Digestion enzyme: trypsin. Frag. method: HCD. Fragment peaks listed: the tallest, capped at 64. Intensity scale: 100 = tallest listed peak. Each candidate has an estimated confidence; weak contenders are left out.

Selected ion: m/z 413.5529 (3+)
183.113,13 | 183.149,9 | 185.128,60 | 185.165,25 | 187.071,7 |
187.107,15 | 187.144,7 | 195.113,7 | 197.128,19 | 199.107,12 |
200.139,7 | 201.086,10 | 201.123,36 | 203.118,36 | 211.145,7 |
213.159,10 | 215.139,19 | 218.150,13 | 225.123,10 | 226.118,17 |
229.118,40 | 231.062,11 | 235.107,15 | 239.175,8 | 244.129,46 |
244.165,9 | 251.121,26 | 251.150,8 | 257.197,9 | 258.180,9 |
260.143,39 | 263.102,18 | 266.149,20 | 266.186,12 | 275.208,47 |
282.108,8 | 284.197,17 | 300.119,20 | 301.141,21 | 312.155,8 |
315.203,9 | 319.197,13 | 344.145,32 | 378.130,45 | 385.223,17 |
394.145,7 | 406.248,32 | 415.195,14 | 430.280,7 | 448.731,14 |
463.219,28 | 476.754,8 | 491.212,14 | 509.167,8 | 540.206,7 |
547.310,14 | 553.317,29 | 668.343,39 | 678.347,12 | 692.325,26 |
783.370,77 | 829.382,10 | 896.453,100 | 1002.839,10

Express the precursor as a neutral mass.
The neutral mass is 1237.637 Da, from (m/z − 1.00728) × 3.

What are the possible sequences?
VSGVLDDFMKK (confidence 0.99)

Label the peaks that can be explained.
275.208 (y2); 406.248 (y3); 553.317 (y4); 668.343 (y5); 783.370 (y6); 896.453 (y7); 448.731 (y7++); 187.107 (b2); 244.129 (b3); 257.197 (y2-H2O); 258.180 (y2-NH3); 195.113 (y3-NH3++); 226.118 (b3-H2O); 344.145 (LDD internal); 378.130 (DDF internal); 394.145 (DFM internal); 491.212 (LDDF internal); 509.167 (DDFM internal)